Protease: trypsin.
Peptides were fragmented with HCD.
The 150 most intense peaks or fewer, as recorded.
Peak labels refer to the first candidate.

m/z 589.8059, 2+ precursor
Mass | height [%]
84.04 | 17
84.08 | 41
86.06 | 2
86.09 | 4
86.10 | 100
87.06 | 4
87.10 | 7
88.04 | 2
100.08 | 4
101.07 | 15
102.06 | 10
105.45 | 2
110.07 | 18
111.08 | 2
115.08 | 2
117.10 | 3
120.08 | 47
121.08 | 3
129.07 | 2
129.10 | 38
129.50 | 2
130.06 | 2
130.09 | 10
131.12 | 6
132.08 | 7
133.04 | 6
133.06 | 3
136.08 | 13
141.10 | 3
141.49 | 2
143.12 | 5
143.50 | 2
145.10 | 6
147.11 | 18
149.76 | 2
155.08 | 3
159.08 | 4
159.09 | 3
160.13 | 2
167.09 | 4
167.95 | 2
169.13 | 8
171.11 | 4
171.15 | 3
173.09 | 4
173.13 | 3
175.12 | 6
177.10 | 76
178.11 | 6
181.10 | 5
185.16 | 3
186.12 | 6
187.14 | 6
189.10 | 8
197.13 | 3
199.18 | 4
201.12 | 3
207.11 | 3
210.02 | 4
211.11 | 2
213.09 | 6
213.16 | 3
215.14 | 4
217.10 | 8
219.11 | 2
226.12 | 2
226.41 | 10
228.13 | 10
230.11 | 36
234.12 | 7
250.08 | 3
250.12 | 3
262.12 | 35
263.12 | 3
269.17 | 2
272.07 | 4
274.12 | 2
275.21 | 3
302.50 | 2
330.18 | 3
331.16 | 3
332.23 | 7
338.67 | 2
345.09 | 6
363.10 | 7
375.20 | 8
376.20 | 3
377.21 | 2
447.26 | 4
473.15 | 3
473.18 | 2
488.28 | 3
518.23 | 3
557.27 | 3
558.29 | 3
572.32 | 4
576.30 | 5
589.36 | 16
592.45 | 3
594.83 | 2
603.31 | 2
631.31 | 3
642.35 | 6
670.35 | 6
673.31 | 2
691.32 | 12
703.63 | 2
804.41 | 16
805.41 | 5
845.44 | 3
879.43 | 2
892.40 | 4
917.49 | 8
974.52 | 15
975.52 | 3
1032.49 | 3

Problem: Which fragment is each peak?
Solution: 147.11 = y1+ +K; 275.21 = y2+ +K; 332.23 = y3+ +G; 447.26 = y4+ +D; 576.30 = y5+ +E; 691.32 = y6+ +D; 804.41 = y7+ +L; 917.49 = y8+ +L; 974.52 = y9+ +G; 262.12 = b2+ +[Carbamidomethyl]-FG; 375.20 = b3+ +L; 488.28 = b4+ +L; 603.31 = b5+ +D; 129.10 = y1-H2O+; 130.09 = y1-NH3+; 558.29 = y5-H2O+; 673.31 = y6-H2O+; 177.10 = a1+; 234.12 = a2+; 143.12 = int GL-CO; 171.11 = int GL; 186.12 = int GK; 84.04 = Imm-E-H2O; 84.08 = Imm-K-NH3; 86.10 = Imm-L/I; 88.04 = Imm-D; 102.06 = Imm-E; 120.08 = Imm-F; 87.10 = Imm-L/I iso1; 121.08 = Imm-F iso1; 178.11 = a1+ iso1; 263.12 = b2+ iso1; 376.20 = b3+ iso1; 805.41 = y7+ iso1; 975.52 = y9+ iso1

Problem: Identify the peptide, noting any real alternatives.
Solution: [Carbamidomethyl]-FGLLDEDGKK, 0.85; alternatively another sequence or form, 0.15

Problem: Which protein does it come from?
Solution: Complement C4-A (C4A, P0C0L4), residues 284 to 293 (shared; other genes: 1).